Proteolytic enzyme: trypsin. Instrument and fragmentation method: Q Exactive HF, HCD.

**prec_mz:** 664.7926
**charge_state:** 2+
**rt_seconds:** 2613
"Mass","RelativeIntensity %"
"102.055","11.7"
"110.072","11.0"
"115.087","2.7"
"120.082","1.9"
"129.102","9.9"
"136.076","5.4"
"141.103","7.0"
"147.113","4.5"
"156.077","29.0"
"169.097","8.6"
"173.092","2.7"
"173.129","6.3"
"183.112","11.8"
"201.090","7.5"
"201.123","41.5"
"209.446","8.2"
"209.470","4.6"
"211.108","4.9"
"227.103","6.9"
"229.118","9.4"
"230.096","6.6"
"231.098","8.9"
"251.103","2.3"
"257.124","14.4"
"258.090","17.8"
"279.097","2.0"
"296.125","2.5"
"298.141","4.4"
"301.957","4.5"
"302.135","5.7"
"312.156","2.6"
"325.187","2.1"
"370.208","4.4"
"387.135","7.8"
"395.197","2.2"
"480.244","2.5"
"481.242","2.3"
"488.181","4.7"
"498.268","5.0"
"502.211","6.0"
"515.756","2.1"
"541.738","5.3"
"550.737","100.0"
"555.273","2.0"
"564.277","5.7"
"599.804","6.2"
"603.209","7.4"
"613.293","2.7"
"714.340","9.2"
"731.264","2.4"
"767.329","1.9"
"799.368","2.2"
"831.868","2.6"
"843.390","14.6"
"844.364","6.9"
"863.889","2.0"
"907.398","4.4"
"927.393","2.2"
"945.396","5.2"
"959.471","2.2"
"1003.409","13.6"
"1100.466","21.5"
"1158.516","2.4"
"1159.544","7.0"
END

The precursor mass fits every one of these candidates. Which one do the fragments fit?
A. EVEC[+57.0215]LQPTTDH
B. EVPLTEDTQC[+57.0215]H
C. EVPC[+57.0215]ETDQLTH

Result: C, EVPC[+57.0215]ETDQLTH. Compare the matched b and y ions: 4 for A, 6 for B and 12 for C.

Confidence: confident
Ion assignments:
y1 +H 156.077
y2 +T 257.124
y3 +L 370.208
y4 +Q 498.268
y5 +D 613.293
y6 +T 714.340
y7 +E 843.390
y8 +C[+57.0215] 1003.409
y8^2 502.211
y9 +P 1100.466
y9^2 550.737
b2 +EV 229.118
y4-NH3 481.242
y5-H2O^2 298.141
b2-H2O 211.108
a1 102.055
a2 201.123
internal PC[+57.0215]-CO 230.096
internal ET 231.098
internal PC[+57.0215] 258.090
internal PC[+57.0215]E 387.135
internal PC[+57.0215]ET 488.181
internal PC[+57.0215]ETD 603.209
internal PC[+57.0215]ETDQ 731.264
immonium H 110.072